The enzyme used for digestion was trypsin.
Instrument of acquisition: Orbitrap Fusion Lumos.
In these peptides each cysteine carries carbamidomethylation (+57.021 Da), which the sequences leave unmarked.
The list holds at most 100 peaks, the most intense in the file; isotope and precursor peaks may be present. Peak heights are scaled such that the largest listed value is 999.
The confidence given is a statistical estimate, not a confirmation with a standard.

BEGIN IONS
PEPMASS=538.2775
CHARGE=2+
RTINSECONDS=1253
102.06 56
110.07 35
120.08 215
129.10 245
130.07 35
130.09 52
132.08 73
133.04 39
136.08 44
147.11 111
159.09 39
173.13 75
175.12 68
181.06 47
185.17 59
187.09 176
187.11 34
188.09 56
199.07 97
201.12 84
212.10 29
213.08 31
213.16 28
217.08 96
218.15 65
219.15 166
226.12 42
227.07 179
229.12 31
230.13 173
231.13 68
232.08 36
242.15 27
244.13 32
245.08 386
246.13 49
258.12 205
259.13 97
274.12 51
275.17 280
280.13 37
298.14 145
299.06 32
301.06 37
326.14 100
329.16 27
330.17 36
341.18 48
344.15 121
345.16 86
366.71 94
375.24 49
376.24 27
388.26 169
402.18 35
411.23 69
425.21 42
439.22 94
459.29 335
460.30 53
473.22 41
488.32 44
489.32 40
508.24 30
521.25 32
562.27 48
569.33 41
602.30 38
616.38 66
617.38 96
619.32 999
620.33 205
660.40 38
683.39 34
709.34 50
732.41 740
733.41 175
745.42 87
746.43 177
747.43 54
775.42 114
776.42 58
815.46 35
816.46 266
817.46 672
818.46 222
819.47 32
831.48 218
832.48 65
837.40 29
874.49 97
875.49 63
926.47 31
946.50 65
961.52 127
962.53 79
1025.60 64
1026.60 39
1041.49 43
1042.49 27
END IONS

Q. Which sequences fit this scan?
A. EDVLCALGAK - near certain, 99%

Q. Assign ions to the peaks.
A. 102.06 (a1) | 129.10 (y1-H2O) | 130.09 (y1-NH3) | 133.04 (C(cam) immonium) | 147.11 (y1) | 185.17 (internal VL-CO) | 201.12 (y2-NH3) | 213.16 (internal VL) | 217.08 (a2) | 218.15 (y2) | 227.07 (b2-H2O) | 232.08 (internal CA) | 242.15 (internal ALG) | 245.08 (b2) | 246.13 (internal LC-CO) | 274.12 (internal LC) | 275.17 (y3) | 326.14 (b3-H2O) | 344.15 (b3) | 345.16 (internal LCA) | 366.71 (y7++) | 388.26 (y4) | 402.18 (internal CALG) | 439.22 (b4-H2O) | 459.29 (y5) | 460.30 (y5 M+1) | 602.30 (y6-NH3) | 619.32 (y6) | 620.33 (y6 M+1) | 732.41 (y7) | 733.41 (y7 M+1) | 831.48 (y8) | 832.48 (y8 M+1) | 946.50 (y9)
Probably mixed in: AWAEQLSLR, 2+, precursor 537.29. Ions: 175.12 (y1) | 258.12 (b2) | 329.16 (b3) | 375.24 (y3) | 488.32 (y4) | 616.38 (y5) | 745.42 (y6) | 816.46 (y7)